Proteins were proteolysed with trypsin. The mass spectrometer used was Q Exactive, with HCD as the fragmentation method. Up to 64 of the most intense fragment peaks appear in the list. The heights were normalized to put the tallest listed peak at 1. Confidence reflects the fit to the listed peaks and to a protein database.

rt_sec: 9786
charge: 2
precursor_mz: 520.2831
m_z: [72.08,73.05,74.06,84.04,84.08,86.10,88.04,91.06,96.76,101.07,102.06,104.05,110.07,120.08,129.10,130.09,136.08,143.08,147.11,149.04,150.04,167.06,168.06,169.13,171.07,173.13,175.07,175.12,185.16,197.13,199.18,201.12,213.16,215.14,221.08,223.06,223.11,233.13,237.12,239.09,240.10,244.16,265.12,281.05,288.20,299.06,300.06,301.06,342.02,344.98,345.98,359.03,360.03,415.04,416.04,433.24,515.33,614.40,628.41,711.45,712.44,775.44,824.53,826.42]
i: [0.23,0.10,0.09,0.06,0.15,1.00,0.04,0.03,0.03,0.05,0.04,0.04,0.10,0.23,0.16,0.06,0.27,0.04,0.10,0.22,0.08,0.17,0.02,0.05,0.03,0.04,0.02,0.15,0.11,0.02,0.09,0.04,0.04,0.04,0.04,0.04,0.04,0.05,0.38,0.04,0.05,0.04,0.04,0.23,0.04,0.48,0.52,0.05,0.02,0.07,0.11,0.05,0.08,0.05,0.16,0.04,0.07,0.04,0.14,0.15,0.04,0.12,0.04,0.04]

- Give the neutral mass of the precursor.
  By the relation M = (m/z − 1.00728) × 2, M is 1038.552 Da.

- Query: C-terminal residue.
  Arginine, symbol R.

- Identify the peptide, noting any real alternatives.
  TYM(ox)INLIR (99%)

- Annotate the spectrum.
  74.06 a1, 86.10 L/I immonium, 104.05 M immonium, 136.08 Y immonium, 175.12 y1, 237.12 a2, 265.12 b2, 288.20 y2, 515.33 y4, 628.41 y5, 711.45 y6-CH4SO, 775.44 y6

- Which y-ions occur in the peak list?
  y1, y2, y4, y5 and y6.

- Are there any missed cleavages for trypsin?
  No.

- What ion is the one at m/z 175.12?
  Peak m/z 175.12 -> y1: the last residue (R), charge 1+.